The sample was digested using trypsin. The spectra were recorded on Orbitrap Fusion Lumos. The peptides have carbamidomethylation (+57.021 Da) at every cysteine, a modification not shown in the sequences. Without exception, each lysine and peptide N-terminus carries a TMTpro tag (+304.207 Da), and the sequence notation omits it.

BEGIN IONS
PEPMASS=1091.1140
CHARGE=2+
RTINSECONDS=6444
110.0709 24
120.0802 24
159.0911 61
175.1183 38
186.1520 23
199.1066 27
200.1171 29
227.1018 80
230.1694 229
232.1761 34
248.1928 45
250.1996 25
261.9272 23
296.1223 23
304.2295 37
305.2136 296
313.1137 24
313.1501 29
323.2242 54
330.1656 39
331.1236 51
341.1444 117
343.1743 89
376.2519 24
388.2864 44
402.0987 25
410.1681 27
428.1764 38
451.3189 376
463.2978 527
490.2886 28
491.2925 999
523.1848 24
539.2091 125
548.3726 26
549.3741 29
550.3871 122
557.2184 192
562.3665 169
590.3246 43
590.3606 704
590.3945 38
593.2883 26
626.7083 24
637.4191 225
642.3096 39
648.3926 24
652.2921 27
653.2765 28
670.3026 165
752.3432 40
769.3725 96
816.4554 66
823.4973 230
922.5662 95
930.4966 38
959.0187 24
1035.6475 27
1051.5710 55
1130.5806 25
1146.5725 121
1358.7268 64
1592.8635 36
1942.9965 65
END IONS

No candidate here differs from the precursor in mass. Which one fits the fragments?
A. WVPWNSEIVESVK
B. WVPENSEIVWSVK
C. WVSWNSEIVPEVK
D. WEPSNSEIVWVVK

Choice B (WVPENSEIVWSVK).

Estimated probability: 0.99
Ion assignments: 159.0911 is W immonium, 199.1066 is PE-CO internal, 227.1018 is PE internal, 305.2136 is tag ion, 313.1137 is ENS-H2O internal, 330.1656 is SEI internal, 331.1236 is ENS internal, 341.1444 is PEN internal, 428.1764 is PENS internal, 451.3189 is y1, 463.2978 is a1, 491.2925 is b1, 550.3871 is y2, 557.2184 is PENSE internal, 562.3665 is a2, 590.3606 is b2, 637.4191 is y3, 670.3026 is PENSEI internal, 816.4554 is b4, 823.4973 is y4, 922.5662 is y5, 930.4966 is b5, 1035.6475 is y6, 1146.5725 is b7, 1358.7268 is b9